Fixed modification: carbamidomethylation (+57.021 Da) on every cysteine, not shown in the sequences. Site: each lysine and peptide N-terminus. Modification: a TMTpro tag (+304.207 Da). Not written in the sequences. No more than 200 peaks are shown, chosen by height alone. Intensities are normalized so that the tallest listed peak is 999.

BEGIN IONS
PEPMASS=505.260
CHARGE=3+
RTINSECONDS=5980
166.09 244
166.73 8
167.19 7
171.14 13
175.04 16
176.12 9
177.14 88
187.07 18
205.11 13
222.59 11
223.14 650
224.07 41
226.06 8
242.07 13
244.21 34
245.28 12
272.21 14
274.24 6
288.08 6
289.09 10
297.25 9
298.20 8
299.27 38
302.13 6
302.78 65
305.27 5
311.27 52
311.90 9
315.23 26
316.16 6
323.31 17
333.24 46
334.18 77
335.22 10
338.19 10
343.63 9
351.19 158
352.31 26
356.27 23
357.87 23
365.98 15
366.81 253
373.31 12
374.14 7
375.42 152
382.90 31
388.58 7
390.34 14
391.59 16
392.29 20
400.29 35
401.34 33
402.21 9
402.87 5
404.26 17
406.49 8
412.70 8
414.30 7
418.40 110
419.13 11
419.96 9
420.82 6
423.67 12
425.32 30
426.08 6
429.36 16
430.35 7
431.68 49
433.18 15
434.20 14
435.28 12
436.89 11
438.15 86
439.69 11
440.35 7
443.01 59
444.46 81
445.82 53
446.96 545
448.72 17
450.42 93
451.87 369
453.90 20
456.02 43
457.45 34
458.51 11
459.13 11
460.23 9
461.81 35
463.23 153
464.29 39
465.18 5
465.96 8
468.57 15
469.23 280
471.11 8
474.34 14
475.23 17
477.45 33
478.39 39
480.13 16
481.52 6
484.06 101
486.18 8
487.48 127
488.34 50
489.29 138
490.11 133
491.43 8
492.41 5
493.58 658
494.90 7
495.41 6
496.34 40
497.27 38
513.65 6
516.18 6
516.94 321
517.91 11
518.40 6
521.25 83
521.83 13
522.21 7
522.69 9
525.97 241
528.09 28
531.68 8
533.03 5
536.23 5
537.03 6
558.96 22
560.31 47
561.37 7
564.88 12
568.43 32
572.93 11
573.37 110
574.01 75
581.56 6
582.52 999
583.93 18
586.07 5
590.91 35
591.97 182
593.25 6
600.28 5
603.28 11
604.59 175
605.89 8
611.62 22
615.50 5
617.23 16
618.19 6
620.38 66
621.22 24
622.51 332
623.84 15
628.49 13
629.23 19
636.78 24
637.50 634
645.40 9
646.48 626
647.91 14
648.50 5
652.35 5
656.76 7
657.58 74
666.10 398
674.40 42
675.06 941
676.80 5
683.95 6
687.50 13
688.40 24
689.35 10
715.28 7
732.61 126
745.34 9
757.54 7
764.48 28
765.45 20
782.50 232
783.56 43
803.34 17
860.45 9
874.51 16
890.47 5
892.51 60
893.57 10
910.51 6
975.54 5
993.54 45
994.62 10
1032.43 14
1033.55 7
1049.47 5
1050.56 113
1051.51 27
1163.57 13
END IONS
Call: LADQCTGLQGF
Conf.: 0.99
Modifications: only the fixed ones
Formula: C59[13C]7H105N15[15N]2O21S
Intensity explained: 59%
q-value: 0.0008
Peak assignments: 166.09 (y1+) | 223.14 (y2+) | 351.19 (y3+) | 521.25 (y5+) | 622.51 (y6+) | 782.50 (y7+) | 418.40 (b1+) | 489.29 (b2+) | 604.59 (b3+) | 732.61 (b4+) | 366.81 (b4++) | 446.96 (b5++) | 993.54 (b6+) | 1050.56 (b7+) | 525.97 (b7++) | 582.52 (b8++) | 646.48 (b9++) | 675.06 (b10++) | 333.24 (y3-H2O+) | 334.18 (y3-NH3+) | 516.94 (b7-H2O++) | 573.37 (b8-H2O++) | 637.50 (b9-H2O++) | 666.10 (b10-H2O++) | 352.31 (y3+ M+1) | 783.56 (y7+ M+1) | 994.62 (b6+ M+1) | 1051.51 (b7+ M+1)

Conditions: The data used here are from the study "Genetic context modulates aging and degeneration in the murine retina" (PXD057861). organism=Mus musculus. Sample conditions: material: retina; mixed conditions: nine mouse strains at 4, 12 and 18 months, both sexes, plus pooled carrier channel. Enzyme: trypsin. Instrument = Orbitrap Eclipse; fragmentation = CID. Fragment masses are of low resolution, good to about 0.5 m/z.